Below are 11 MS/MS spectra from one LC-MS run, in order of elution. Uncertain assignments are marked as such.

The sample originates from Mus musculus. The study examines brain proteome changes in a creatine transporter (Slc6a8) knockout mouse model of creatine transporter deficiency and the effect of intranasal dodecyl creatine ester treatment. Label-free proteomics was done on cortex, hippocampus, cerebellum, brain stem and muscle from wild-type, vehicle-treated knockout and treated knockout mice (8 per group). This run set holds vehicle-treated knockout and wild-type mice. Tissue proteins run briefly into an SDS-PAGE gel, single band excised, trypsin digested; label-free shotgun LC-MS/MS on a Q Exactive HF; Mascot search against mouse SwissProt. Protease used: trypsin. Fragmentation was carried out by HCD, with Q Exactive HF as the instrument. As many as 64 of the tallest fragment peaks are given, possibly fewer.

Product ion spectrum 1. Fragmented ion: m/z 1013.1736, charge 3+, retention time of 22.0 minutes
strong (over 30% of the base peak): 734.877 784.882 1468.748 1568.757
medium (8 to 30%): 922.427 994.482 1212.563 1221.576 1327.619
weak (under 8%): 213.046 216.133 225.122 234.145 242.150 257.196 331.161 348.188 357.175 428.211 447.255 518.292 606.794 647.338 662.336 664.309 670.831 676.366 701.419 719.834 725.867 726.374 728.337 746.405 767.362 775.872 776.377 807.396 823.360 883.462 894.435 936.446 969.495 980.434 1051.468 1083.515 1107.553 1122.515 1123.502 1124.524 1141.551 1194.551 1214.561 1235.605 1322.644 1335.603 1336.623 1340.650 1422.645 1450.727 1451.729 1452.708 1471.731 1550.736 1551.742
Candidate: no peptide assigned

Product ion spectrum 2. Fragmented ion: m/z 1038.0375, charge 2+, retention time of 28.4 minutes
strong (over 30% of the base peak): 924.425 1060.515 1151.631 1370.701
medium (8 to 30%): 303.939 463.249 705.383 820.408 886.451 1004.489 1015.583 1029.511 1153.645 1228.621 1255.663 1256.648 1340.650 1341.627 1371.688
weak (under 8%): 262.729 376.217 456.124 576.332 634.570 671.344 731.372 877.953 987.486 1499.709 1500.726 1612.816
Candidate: TKEEEQQRLIN(deam)ELSTQK
Match confidence: 90%
Close rivals: none
Theoretical neutral mass: 2074.0542 Da | Intensity explained: 27% | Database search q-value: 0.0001 | Taxon: Mus musculus | Stretches of unproven order: T1-R8, T15-K17
What each peak is: 1370.70: b11+, 705.38: y6+, 820.41: y7+, 1255.66: b10+, 1029.51: b8+, 463.25: y4+, 576.33: y5+, 1612.82: b13+, 1499.71: b12+, 376.22: y3+

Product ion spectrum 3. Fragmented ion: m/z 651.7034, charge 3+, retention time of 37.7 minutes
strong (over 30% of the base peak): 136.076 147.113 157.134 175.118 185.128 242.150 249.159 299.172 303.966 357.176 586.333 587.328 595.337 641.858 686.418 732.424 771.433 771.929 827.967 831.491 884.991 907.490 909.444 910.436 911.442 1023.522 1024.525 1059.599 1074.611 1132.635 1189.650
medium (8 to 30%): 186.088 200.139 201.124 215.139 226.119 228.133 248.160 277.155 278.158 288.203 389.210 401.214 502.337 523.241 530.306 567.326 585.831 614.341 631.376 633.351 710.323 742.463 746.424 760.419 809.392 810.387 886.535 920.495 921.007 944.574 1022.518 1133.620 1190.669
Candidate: LANLSKHPK(cam)FEEILTR
Match confidence: 45%
Close rivals: LANLSKH(cam)PKFEEILTR (20%); LANLSK(cam)HPKFEEILTR (10%)
What each peak is under the best match: 907.49: y7+, 157.13: a2+, 884.99: y14++, 595.34: y9++, 175.12: y1+, 771.93: y12++ isotope, 771.43: y12++, 586.33: y9-H2O++, 185.13: b2+, 1189.65: y9+, 299.17: b3+, 827.97: y13++, 631.38: y5+, 746.42: b7-H2O+, 760.42: y6+, 502.34: y4+, 614.34: y5-NH3+, 920.50: y15++

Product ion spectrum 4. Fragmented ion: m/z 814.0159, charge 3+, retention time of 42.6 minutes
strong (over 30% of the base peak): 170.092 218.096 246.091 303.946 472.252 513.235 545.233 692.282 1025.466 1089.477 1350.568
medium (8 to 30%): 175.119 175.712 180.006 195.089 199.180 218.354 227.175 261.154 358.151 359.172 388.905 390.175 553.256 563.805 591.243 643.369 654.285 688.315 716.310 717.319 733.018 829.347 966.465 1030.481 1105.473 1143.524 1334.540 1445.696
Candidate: NMLGHYVGSFEDPYHTHC(cam)M(ox)K picked at isotope +1
Match confidence: 85%
Close rivals: none
Theoretical neutral mass: 2438.0242 Da | Intensity explained: 45% | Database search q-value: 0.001 | Taxon: Mus musculus | Stretches of unproven order: N1-M2, G4-H5, V7-D12, P13-Y14, H17-K20
What each peak is: 1089.48: y8+, 218.10: a2+, 513.24: y8-CH4SO++, 246.09: b2+, 545.23: y8++, 1025.47: y8-CH4SO+, 1350.57: b12+, 692.28: y5+, 358.15: GHY internal, 829.35: y6+, 359.17: b3+, 717.32: b6+ isotope, 716.31: b6+, 591.24: y4+, 553.26: b5+

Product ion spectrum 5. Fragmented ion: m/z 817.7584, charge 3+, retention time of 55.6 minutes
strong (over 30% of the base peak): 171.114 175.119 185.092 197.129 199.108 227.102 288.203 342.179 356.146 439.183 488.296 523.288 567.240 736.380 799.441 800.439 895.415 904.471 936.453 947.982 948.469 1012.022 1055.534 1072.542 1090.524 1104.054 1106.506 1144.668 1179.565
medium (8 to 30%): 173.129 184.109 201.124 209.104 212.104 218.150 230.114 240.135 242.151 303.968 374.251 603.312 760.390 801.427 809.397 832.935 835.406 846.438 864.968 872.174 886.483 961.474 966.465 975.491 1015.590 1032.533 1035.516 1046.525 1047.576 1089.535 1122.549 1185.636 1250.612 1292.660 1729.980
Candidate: QQKSNPVHEIQSLDEVTNLDR picked at isotope +1
Match confidence: 30%
Close rivals: QQKSNPVHEIQ(deam)SLDEVTNLDR (15%); MLRGGSM(ox)TAELGVGFALRAVNER (5%)
What each peak is under the best match: 175.12: y1+, 342.18: b6++, 736.38: b13-H2O++, 1072.54: b19-NH3++, 846.44: y7+, 184.11: b3-H2O++, 961.47: y8+

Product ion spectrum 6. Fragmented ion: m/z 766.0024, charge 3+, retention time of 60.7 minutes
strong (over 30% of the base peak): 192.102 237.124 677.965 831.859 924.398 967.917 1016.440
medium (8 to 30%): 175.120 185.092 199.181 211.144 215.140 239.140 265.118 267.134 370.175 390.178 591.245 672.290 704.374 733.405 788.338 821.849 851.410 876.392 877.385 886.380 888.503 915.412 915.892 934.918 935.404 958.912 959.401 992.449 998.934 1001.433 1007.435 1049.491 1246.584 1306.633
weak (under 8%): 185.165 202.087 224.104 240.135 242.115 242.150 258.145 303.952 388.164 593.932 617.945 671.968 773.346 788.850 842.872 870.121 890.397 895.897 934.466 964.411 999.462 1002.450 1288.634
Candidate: YTPSGQSGAAASESLFISNHAY with a potassium ion in place of a proton (+37.956 Da); the site is not settled
Match confidence: 40%
Close rivals: none
What each peak is: 1016.44: y20++, 967.92: y19++, 237.12: a2+, 924.40: y18++, 677.97: y20+++, 831.86: y16++, 265.12: b2+, 959.40: y19-NH3++, 1007.44: y20-H2O++, 958.91: y19-H2O++, 185.09: PS internal, 915.89: y18-NH3++, 788.34: y15++, 390.18: y3+, 591.25: y5+, 851.41: y7+, 895.90: y17++, 242.12: PSG internal, 224.10: PSG-H2O internal

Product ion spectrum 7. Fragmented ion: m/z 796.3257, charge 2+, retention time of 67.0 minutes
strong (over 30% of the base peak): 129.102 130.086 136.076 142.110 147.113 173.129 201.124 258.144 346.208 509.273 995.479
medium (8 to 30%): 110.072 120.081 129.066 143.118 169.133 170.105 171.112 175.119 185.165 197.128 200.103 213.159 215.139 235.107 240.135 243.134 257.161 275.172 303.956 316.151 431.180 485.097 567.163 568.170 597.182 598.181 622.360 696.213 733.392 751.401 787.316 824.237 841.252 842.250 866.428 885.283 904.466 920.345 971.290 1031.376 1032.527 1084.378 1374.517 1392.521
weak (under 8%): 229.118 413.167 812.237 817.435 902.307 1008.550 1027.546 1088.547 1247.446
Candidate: SIDDLEDELYAQK with an iron(III) ion in place of three protons (+52.911 Da) (unlocalised)
Match confidence: 90%
Close rivals: none
Taxon: Mus musculus
What each peak is: 173.13: a2+, 129.10: y1-H2O+, 147.11: y1+, 346.21: y3+, 136.08: immonium Y, 201.12: b2+, 509.27: y4+, 258.14: y2-NH3+, 995.48: y8+, 130.09: y1-NH3+, 866.43: y7+, 622.36: y5+, 257.16: y2-H2O+, 275.17: y2+, 751.40: y6+, 733.39: y6-H2O+, 215.14: LE-CO internal, 200.10: AQ internal, 243.13: LE internal, 597.18: b5+, 316.15: b3+, 235.11: YA internal, 841.25: b7+, 787.32: p-H2O++, 229.12: ID internal

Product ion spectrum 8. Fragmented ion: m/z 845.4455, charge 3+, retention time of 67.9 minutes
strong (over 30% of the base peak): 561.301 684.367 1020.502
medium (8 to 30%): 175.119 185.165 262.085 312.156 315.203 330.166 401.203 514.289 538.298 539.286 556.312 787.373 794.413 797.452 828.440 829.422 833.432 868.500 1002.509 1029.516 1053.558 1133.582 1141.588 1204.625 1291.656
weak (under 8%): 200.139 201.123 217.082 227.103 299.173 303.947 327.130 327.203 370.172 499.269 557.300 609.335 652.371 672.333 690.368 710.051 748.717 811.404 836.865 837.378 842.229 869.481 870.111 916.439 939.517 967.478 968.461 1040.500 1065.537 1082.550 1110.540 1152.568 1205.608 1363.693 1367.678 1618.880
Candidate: DTIALLC(cam)KPEPELNAAIPSANPAK picked at isotope +1
Match confidence: 75%
Close rivals: DTIALLC(cam)KPEPELN(deam)AAIPSANPAK (10%)
Taxon: Mus musculus
What each peak is under the best match: 684.37: y7+, 401.20: b4+, 868.50: y9+, 312.16: b3-H2O+, 797.45: y8+, 315.20: y3+, 330.17: b3+, 1053.56: y11+, 833.43: b15++, 514.29: b5+, 1141.59: b10+, 499.27: LC(cam)KP internal, 939.52: y10+, 217.08: b2+, 299.17: LNA internal, 1367.68: b12+, 370.17: PSAN internal, 200.14: y2-H2O+, 201.12: y2-NH3+

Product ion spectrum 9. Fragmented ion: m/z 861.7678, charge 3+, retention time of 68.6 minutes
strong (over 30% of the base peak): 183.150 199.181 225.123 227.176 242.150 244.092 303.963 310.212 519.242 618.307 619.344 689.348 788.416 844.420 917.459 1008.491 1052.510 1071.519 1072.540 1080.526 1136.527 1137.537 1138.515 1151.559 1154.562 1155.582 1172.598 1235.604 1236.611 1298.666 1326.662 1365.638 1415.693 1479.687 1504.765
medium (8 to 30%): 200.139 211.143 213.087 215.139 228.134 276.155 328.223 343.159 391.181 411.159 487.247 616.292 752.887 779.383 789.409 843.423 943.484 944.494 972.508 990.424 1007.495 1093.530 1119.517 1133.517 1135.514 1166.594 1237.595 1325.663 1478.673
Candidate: ILTINKC(cam)TLADDAAYEVAVQDEK picked at isotope +3
Match confidence: 55%
Close rivals: ILTIN(deam)KC(cam)TLADDAAYEVAVQDEK picked at isotope +2 (40%)
Taxon: Mus musculus
What each peak is under the best match: 689.35: y6+, 917.46: y8+, 788.42: y7+, 1080.53: y9+, 199.18: a2+, 618.31: y5+, 519.24: y4+, 227.18: b2+, 310.21: b3-H2O+, 1151.56: y10+, 343.16: VQD internal, 328.22: b3+, 276.16: y2+, 391.18: y3+

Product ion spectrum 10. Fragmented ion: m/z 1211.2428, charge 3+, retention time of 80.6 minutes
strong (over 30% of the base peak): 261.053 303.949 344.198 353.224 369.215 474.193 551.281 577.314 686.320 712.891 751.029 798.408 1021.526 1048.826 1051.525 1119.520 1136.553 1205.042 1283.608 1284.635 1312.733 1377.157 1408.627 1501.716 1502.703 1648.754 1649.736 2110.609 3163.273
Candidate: EMSRSVDVTN(deam)TTFLLM(ox)AASIYFHDQNPDAALR picked at isotope +1
Match confidence: 40%
Close rivals: EMSRSVDVTNTTFLLM(ox)AASIYFHDQNPDAALR picked at isotope +2 (15%); EM(ox)SRSVDVTNTTFLLMAASIYFHDQNPDAALR picked at isotope +2 (10%)
What each peak is under the best match: 1119.52: y10-NH3+, 1136.55: y10+, 1283.61: y11+

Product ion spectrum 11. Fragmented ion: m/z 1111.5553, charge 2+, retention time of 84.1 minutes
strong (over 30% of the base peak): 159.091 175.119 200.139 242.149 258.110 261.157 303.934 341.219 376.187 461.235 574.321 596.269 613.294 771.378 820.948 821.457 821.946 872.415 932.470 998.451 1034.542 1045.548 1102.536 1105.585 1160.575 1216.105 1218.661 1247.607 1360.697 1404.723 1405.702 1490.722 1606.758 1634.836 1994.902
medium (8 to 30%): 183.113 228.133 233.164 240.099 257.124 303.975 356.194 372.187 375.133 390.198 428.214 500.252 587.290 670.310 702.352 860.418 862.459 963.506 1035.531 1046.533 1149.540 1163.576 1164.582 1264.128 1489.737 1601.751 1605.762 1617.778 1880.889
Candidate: EMNVLTEWLAATDTELTKR picked at isotope +1
Match confidence: 85%
Close rivals: none
Theoretical neutral mass: 2220.1096 Da | Intensity explained: 22% | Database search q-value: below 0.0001 | Taxon: Mus musculus | Stretches of unproven order: M2-N3, V4-L5, T6-E7, D13-K18
What each peak is: 1105.59: y10+, 1404.72: y12+, 1034.54: y9+, 1634.84: y14+, 159.09: immonium W, 175.12: y1+, 1218.66: y11+, 1102.54: p-NH3++, 375.13: b3+, 963.51: y8+, 587.29: b5+, 670.31: b6-H2O+, 862.46: y7+, 500.25: EWLA internal, 1046.53: y18++